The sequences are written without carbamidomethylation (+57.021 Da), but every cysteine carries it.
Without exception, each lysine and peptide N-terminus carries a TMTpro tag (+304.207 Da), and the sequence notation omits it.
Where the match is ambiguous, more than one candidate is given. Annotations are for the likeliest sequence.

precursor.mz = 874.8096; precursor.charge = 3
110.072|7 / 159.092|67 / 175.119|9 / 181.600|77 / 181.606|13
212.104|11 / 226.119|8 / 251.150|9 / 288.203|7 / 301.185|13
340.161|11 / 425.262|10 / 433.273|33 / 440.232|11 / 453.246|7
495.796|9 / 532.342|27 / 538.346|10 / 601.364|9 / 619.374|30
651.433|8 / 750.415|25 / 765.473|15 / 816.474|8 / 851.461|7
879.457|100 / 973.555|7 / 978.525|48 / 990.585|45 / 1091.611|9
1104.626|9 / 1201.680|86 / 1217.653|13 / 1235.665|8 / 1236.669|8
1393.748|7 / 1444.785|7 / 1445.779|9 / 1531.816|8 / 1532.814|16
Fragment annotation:
879.457,b5
1201.680,y10
159.092,W immonium
978.525,b6
990.585,y8
433.273,b1
619.374,b3
532.342,b2
750.415,b4
765.473,y6
1217.653,b9-18
212.104,internal PN
340.161,internal NPQ
538.346,y4
425.262,y3
175.119,y1
251.150,internal LH
1445.779,y12 13C
495.796,y8^2
601.364,b3-18
1091.611,b7
1104.626,y9
226.119,internal PQ
651.433,y5
1236.669,b9 13C
1235.665,b9
1531.816,y13
453.246,internal PQNL
110.072,H immonium
1444.785,y12
973.555,y8-17
851.461,a5
288.203,y2
Suggested sequence: QVSMEVISGWPNPQNLLHIR
P(correct): 99%
Chemical formula: C111[13C]7H189N31[15N]2O32S; Calculated monoisotopic mass: 2621.4073 Da; Error: -0.1 ppm; Intensity explained: 83%; Source protein: Glycosylated lysosomal membrane protein (Glmp, Q9JHJ3); Residues: 40-59

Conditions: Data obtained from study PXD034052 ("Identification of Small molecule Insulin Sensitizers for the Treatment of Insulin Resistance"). This one is from Mus musculus. The sample: multiplex: pooled TMTpro-16plex channels of mixed experimental conditions. Digestion enzyme: trypsin. How were the spectra acquired? On Orbitrap Eclipse, using HCD.